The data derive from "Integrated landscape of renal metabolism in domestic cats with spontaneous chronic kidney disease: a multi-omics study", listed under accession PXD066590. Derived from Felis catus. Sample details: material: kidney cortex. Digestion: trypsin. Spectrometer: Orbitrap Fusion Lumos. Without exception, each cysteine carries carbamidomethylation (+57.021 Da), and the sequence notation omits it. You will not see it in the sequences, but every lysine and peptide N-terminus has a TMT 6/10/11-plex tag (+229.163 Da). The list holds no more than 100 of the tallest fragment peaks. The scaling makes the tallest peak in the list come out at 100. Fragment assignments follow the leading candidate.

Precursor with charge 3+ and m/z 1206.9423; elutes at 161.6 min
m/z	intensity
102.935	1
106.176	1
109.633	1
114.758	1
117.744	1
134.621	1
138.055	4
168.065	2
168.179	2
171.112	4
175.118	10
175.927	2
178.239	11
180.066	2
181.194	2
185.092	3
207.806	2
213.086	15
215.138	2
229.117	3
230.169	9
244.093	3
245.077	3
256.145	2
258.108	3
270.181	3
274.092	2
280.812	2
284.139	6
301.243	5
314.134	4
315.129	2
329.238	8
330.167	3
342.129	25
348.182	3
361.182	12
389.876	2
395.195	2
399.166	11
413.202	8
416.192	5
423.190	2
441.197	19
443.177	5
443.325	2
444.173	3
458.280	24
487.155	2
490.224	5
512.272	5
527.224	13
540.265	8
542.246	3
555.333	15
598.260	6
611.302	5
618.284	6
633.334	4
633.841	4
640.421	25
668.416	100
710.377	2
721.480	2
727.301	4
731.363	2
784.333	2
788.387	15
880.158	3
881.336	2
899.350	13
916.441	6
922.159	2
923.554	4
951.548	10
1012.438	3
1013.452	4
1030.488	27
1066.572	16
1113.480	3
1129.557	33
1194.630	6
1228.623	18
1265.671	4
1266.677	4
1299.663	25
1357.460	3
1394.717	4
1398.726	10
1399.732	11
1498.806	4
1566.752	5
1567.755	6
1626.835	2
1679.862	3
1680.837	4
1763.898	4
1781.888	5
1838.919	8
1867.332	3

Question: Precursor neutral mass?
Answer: 3617.805 Da, where the mass equals 3 times (m/z − 1.00728).

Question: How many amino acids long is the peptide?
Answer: 31 residues long.

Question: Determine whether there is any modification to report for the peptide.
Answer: None.

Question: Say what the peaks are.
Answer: y1 = 175.118, y3 = 361.182, y4 = 490.224, y5 = 618.284, y6 = 731.363, y7 = 788.387, y8 = 916.441, y9 = 1030.488, y10 = 1129.557, y11 = 1228.623, y12 = 1299.663, y13 = 1398.726, y15 = 1626.835, y17 = 1838.919, b1 = 329.238, b2 = 458.280, b3 = 555.333, b4 = 668.416, b6 = 951.548, b7 = 1066.572, b8 = 1194.630, b9 = 1265.671, b10 = 1394.717, b12 = 1566.752, y9-17 = 1013.452, a1 = 301.243, a4 = 640.421, a6 = 923.554, int VA = 171.112, int PD-28 = 185.092, int PD = 213.086, int LT = 215.138, int DL = 229.117, int DQ = 244.093, int DE = 245.077, int PW-28 = 256.145, int QE = 258.108, int VVA = 270.181, int PW = 284.139, int TPD = 314.134, int DQA = 315.129, int DLT = 330.167, int PDE = 342.129, int PWD = 399.166, int PDEV = 441.197, int TPDE = 443.177, int DQAE = 444.173, int PWDQ = 527.224, int PDEVV = 540.265, int PWDQA = 598.260, int PDEVVA = 611.302, int PWDQAE = 727.301, whole tag = 230.169, b9 isotope = 1266.677, y13 isotope = 1399.732, b12 isotope = 1567.755

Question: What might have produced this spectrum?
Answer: VEPIPWDQAEGDLTPDEVVAVVNQGLQEGER
Confidence in the match: confident, 99%

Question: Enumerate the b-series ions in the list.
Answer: b1, b2, b3, b4, b6, b7, b8, b9, b10 and b12.

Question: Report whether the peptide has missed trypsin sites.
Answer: No, none.

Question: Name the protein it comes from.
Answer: adenosine deaminase (ADA, A0ABI7YGA6), residues 112 to 142.

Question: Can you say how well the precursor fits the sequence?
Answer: m/z (calc) = 1206.9424; error = 0.0 ppm.